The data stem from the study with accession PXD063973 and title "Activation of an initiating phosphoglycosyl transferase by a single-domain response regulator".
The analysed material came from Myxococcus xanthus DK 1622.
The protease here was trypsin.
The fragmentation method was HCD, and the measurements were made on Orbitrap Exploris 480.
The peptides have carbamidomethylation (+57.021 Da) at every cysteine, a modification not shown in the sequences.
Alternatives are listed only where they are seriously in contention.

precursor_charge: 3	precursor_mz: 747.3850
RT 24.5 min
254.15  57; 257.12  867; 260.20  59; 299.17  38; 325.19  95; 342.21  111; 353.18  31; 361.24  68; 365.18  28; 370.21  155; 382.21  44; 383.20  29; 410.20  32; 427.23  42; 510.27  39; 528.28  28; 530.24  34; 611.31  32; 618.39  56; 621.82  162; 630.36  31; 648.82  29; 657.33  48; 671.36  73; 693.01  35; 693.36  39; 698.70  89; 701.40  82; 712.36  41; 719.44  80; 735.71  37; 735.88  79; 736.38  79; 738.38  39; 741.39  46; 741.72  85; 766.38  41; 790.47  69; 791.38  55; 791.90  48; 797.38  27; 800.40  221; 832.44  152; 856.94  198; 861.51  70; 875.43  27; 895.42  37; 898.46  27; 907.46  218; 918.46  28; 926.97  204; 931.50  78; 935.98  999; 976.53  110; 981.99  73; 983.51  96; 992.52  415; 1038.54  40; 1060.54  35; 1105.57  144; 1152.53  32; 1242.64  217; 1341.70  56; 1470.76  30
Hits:
* AGQLGTIEEVHEDAATGSLTIK [99%]
Modified residues: none
Molecular formula: C95H158N26O36
Calculated mass: 2239.1332 Da
Precursor error: -0.0 ppm
Share of listed intensity explained: 77%
Bond coverage: 15 of 21
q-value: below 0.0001
Protein match: FtsH ternary system domain-containing protein (MXAN_2899, Q1D8B3)
Residues: 164-185
Species: Myxococcus xanthus
Observed mass: 2239.133 Da
Residues whose order the peaks leave open: A1-Q3, T16-L19, I21-K22
Labelled peaks:
ion	m/z
b3	257.12
y2	260.20
int(GQL)	299.17
a4	342.21
b4-NH3	353.18
y3	361.24
b4	370.21
b5-NH3	410.20
b5	427.23
b6-H2O	510.27
b6	528.28
y12++	621.82
y13++	671.36
y7	719.44
y14++	735.88
y14++ iso1	736.38
precursor-H2O+++	741.39
precursor-NH3+++	741.72
y8	790.47
y15++	800.40
y16++	856.94
y9	861.51
y17-H2O++	898.46
y17++	907.46
y18-H2O++	926.97
y18++	935.98
y10	976.53
y19-H2O++	983.51
y19++	992.52
y11	1105.57
y12	1242.64
y13	1341.70
y14	1470.76